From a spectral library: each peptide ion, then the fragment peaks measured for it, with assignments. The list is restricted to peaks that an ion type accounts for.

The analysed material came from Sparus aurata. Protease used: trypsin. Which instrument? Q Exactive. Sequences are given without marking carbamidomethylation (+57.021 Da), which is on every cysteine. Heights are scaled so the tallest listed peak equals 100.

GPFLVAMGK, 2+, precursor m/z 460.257
(70.066 95) Imm-P
(72.081 22) Imm-V
(84.081 25) Imm-K-17
(86.097 100) Imm-L/I
(104.053 18) Imm-M
(120.080 65) Imm-F
(127.086 68) a2
(129.102 32) y1-18
(130.086 16) y1-17
(143.117 5) int. VA-28
(147.112 30) y1
(155.081 67) b2
(171.112 4) int. VA
(186.123 6) y2-18
(204.133 28) y2
(217.132 8) int. PF-28
(233.164 6) int. FL-28
(245.127 5) int. PF
(261.159 6) int. FL
(274.154 7) a3
(284.195 7) int. LVA
(302.149 20) b3
(335.173 19) y3
(406.210 22) y4
(431.744 5) y8(2+)
(505.278 23) y5
(618.361 16) y6
(765.429 12) y7
Certainty: 0.99

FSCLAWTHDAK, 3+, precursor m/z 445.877
(110.071 10) Imm-H
(120.080 100) Imm-F
(129.102 17) y1-18
(130.086 9) y1-17
(133.042 9) Imm-C(cam)
(147.112 17) y1
(159.091 11) Imm-W
(200.138 6) y2-18
(201.122 6) y2-17
(207.112 14) a2
(218.149 8) y2
(235.107 4) b2
(333.174 5) y3
(345.157 4) int. CLA
(354.139 4) int. THD
(361.152 4) int. SCL
(470.234 8) y4
(571.282 9) y5
(757.358 7) y6
(828.395 11) y7
(941.479 4) y8
Certainty: 0.99

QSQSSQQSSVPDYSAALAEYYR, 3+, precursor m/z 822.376
(175.118 28) y1
(185.091 13) int. PD-28
(185.127 12) int. AL
(213.086 48) int. PD
(216.097 12) b2
(284.159 23) int. SVP
(314.170 10) int. LAE
(327.128 13) b3-17
(338.179 12) y2
(376.148 19) int. PDY
(431.185 10) b4
(500.208 11) b5-18
(501.242 15) y3
(628.262 11) b6-18
(630.285 22) y4
(646.275 14) b6
(701.322 54) y5
(709.827 14) y12(2+)
(814.407 33) y6
(885.443 47) y7
(930.385 15) b9-18
(956.478 24) y8
(1043.511 33) y9
(1047.467 11) b10
(1206.571 23) y10
(1321.601 9) y11
(1322.599 10) y11 13C
(1418.651 100) y12
Certainty: 0.99

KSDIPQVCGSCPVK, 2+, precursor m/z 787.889
(129.102 31) y1-18
(130.086 6) y1-17
(147.112 15) y1
(198.123 5) b2-18
(216.133 4) b2
(226.117 7) int. PQ
(313.150 7) b3-18
(316.150 4) int. SDI
(325.185 4) int. PQV
(331.159 20) b3
(343.232 12) y3
(416.248 25) a4
(426.234 7) b4-18
(444.243 32) b4
(503.263 5) y4
(566.265 10) y10(2+)
(647.313 9) y6
(768.419 5) b7
(779.366 7) parent-17(2+)
(807.345 15) y7
(906.414 8) y8
(1034.475 6) y9
(1131.523 100) y10
(1232.528 9) b11
(1244.611 5) y11
(1245.614 5) y11 13C
(1446.668 7) y13
Certainty: 0.99